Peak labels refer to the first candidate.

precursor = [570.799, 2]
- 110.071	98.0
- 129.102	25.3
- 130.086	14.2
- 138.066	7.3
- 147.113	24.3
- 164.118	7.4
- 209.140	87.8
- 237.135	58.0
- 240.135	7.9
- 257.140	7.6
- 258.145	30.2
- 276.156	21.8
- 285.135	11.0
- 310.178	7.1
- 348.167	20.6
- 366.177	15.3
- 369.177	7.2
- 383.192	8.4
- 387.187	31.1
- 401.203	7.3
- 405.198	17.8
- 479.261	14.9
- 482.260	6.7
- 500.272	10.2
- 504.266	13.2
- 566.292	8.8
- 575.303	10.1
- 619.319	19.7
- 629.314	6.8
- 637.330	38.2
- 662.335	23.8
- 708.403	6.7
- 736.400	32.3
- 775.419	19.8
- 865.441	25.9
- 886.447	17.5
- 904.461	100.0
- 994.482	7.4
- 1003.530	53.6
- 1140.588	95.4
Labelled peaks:
147.11 y1 +K
276.16 y2 +E
405.20 y3 +E
504.27 y4 +V
575.30 y5 +A
662.34 y6 +S
775.42 y7 +I
904.46 y8 +E
1003.53 y9 +V
237.14 b2 +HV
366.18 b3 +E
479.26 b4 +I
566.29 b5 +S
637.33 b6 +A
736.40 b7 +V
865.44 b8 +E
994.48 b9 +E
129.10 y1-H2O
130.09 y1-NH3
258.15 y2-H2O
387.19 y3-H2O
886.45 y8-H2O
348.17 b3-H2O
619.32 b6-H2O
209.14 a2
708.40 a7
1140.59 prec
401.20 internal EISA
110.07 H immonium
Hits: {"HVEISAVEEK": 0.99}
PTMs: none
Calculated monoisotopic mass: 1139.5823 Da
Cleavages seen: 9 of 9

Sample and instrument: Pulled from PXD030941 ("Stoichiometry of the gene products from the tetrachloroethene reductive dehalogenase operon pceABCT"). Peptides were produced with trypsin as the protease. MS instrument: Orbitrap Exploris 480.